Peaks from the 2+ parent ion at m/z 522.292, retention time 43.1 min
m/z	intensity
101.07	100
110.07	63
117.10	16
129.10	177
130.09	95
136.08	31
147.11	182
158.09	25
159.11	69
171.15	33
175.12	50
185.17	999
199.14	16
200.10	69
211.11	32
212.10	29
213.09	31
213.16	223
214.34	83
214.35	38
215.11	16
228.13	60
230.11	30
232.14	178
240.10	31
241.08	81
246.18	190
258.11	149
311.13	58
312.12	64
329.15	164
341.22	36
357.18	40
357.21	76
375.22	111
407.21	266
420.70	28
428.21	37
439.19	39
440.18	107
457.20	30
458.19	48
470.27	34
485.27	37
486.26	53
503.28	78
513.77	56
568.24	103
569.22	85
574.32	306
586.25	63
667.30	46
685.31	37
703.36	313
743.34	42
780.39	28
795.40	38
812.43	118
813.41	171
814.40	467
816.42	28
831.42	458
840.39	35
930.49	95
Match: LVQEAQEVK, confident, 99%
Modifications: none
Molecular formula: C45H78N12O16
Explained intensity: 76%
Precursor neutral mass: 1042.569 Da
Identified fragments: 101.07 = immonium Q; 129.10 = y1-H2O; 130.09 = y1-NH3; 147.11 = y1; 185.17 = a2; 200.10 = internal-AQ; 213.16 = b2; 228.13 = internal-VQ; 230.11 = internal-QE-CO; 240.10 = internal-QE-H2O; 246.18 = y2; 258.11 = internal-QE; 311.13 = internal-QEA-H2O; 329.15 = internal-QEA; 341.22 = b3; 357.18 = internal-VQE; 357.21 = y3-H2O; 375.22 = y3; 407.21 = y7-H2O(2+); 428.21 = internal-VQEA; 457.20 = internal-QEAQ; 458.19 = internal-EAQE; 485.27 = y4-H2O; 486.26 = y4-NH3; 503.28 = y4; 513.77 = p-NH3(2+); 574.32 = y5; 703.36 = y6; 780.39 = b7-H2O; 813.41 = y7-H2O; 814.40 = y7-NH3; 831.42 = y7; 930.49 = y8

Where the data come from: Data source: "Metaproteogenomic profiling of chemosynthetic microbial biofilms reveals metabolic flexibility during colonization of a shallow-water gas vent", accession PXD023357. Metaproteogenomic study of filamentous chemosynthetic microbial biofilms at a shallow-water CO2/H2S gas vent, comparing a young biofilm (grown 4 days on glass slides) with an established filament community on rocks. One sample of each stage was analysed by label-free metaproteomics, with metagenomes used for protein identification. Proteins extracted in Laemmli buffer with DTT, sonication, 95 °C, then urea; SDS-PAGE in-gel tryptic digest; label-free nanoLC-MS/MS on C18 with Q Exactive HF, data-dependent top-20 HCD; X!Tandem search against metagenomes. Sample details: organism: microbial mat metagenome (Epsilon- and Gammaproteobacteria); material: filamentous microbial biofilm; setting: shallow-water marine gas vent, about 3 m depth; extract: total protein, Laemmli buffer and urea, in-gel trypsin digest; method: label-free nanoLC-MS/MS, C18, Q Exactive HF, data-dependent acquisition. enzyme=trypsin.